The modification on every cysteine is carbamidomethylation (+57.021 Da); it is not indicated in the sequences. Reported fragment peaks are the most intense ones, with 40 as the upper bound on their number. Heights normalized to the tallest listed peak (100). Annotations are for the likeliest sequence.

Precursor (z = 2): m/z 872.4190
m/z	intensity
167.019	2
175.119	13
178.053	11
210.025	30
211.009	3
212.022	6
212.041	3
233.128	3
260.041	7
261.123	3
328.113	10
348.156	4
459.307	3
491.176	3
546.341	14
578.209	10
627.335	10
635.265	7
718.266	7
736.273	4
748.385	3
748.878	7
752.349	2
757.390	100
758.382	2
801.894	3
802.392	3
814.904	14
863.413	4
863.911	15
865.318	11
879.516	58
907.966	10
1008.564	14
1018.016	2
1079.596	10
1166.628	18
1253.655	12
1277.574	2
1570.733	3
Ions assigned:
175.119,y1
459.307,y4
546.341,y5
879.516,y8
1008.564,y9
1079.596,y10
1166.628,y11
1253.655,y12
627.335,y12^2
757.390,y14^2
814.904,y15^2
328.113,b3
491.176,b4
578.209,b5
736.273,b7
865.318,b8
748.385,y14-H2O^2
748.878,y14-NH3^2
718.266,b7-H2O
863.413,precursor-H2O^2
863.911,precursor-NH3^2
233.128,int(PY-CO)
261.123,int(PY)
348.156,int(PYS)
635.265,int(PYSSAE)
Top candidate: DDPYSSAEPHVSGVKR 99%
Chemical formula: C74H114N22O27 | Calculated monoisotopic mass: 1742.8224 Da | Precursor mass error: +0.6 ppm | Bond coverage: 11 of 15 | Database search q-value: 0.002 | From protein: Transcription intermediary factor 1-beta (TRIM28, Q13263) | Protein's organism: Homo sapiens | Termini: one end was not made by the enzyme | Residues whose order the peaks leave open: P9-V11, G13-K15

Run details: Biological source: Homo sapiens. Sample conditions: strain: HEK293T; material: cells; genotype: FLAG-KAP1 overexpression. The protease used was trypsin. Fragment spectra were generated by HCD and measured on Q Exactive.